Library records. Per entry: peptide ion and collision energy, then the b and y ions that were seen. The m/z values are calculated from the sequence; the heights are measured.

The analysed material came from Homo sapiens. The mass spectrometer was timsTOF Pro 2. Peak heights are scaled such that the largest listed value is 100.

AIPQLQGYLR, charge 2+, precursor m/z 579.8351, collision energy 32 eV
175.119 : 11% y1+
410.240 : 22% b4+
451.266 : 5% y3+
508.288 : 54% y4+
636.346 : 62% y5+
749.430 : 100% y6+
877.489 : 16% y7+
974.542 : 33% y8+
1087.626 : 13% y9+

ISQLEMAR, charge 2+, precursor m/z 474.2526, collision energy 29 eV
246.156 : 10% y2+
329.182 : 7% b3+
377.197 : 21% y3+
442.266 : 9% b4+
506.239 : 63% y4+
571.309 : 2% b5+
619.323 : 100% y5+
747.382 : 34% y6+
834.414 : 52% y7+

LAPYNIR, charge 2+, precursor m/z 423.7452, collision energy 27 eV
288.203 : 9% y2+
402.246 : 46% y3+
445.245 : 12% b4+
565.309 : 95% y4+
662.362 : 100% y5+
733.399 : 14% y6+

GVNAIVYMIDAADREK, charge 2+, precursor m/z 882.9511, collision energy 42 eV
271.140 : 51% b3+
342.177 : 34% b4+
432.257 : 100% y3+
455.261 : 78% b5+
547.283 : 62% y4+
554.330 : 50% b6+
618.321 : 31% y5+
689.358 : 95% y6+
717.393 : 63% b7+
804.385 : 50% y7+
848.433 : 7% b8+
917.469 : 41% y8+
961.518 : 24% b9+
1048.509 : 59% y9+
1076.544 : 34% b10+
1147.582 : 18% b11+
1211.573 : 71% y10+
1310.641 : 78% y11+
1423.725 : 32% y12+
1494.762 : 9% y13+
1618.789 : 16% b15+

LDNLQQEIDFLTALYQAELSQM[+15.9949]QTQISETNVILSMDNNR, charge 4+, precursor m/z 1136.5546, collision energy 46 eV
456.245 : 86% b4+
518.232 : 100% y4+
584.304 : 36% b5+
649.272 : 17% y5+
712.362 : 36% b6+
736.304 : 68% y6+
849.388 : 30% y7+
954.489 : 91% b8+
962.472 : 88% y8+
1061.541 : 67% y9+
1069.516 : 42% b9+
1163.044 : 53% y20++
1175.584 : 17% y10+
1216.584 : 73% b10+
1276.631 : 64% y11+
1329.668 : 18% b11+
1405.674 : 64% y12+
1430.716 : 17% b12+

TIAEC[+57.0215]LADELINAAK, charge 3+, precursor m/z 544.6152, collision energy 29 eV
215.139 : 100% b2+
286.176 : 12% b3+
403.230 : 24% y4+
415.219 : 51% b4+
516.314 : 60% y5+
575.249 : 47% b5+
629.398 : 52% y6+
688.333 : 63% b6+
758.441 : 87% y7+
759.371 : 23% b7+
873.468 : 67% y8+
874.398 : 46% b8+
944.505 : 65% y9+
1003.440 : 11% b9+

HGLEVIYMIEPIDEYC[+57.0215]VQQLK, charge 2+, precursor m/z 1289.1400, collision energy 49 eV
437.214 : 42% b4+
536.283 : 48% b5+
649.367 : 19% b6+
812.430 : 21% b7+
943.471 : 19% b8+
1056.555 : 85% b9+
1067.519 : 38% y8+
1182.546 : 38% y9+
1185.597 : 100% b10+
1392.683 : 67% y11+
1634.809 : 52% y13+

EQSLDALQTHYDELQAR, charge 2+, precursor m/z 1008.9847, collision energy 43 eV
345.140 : 44% b3+
487.299 : 45% y4+
573.251 : 100% b5+
757.373 : 69% b7+
885.431 : 39% b8+
894.432 : 61% y7+
1132.538 : 94% y9+
1260.597 : 16% y10+
1444.718 : 85% y12+

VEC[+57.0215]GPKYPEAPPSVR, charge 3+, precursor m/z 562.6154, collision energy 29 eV
389.149 : 100% b3+
458.272 : 48% y4+
530.742 : 15% b9++
555.325 : 46% y5+
626.362 : 23% y6+
755.405 : 11% y7+

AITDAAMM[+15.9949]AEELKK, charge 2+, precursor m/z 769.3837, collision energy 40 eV
275.208 : 70% y2+
388.292 : 36% y3+
401.203 : 50% b4+
472.240 : 100% b5+
517.334 : 89% y4+
543.277 : 16% b6+
646.377 : 90% y5+
717.414 : 58% y6+
864.450 : 27% y7+
995.490 : 61% y8+
1021.433 : 27% b10+
1066.527 : 12% y9+
1137.564 : 27% y10+
1150.475 : 30% b11+
1252.591 : 35% y11+
1353.639 : 62% y12+
1391.655 : 21% b13+

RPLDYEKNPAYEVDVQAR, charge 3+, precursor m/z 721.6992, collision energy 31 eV
374.215 : 58% y3+
451.740 : 57% b7++
473.283 : 86% y4+
482.272 : 56% b4+
508.762 : 42% b8++
557.288 : 37% b9++
574.291 : 59% y10++
592.807 : 100% b10++
674.338 : 33% b11++
687.378 : 70% y6+
695.360 : 17% y12++
774.378 : 43% b6+
788.394 : 32% b13++
816.421 : 32% y7+
895.441 : 32% b15++
902.473 : 14% b7+
979.484 : 28% y8+
1016.516 : 52% b8+
1050.521 : 36% y9+
1147.574 : 14% y10+
1261.617 : 14% y11+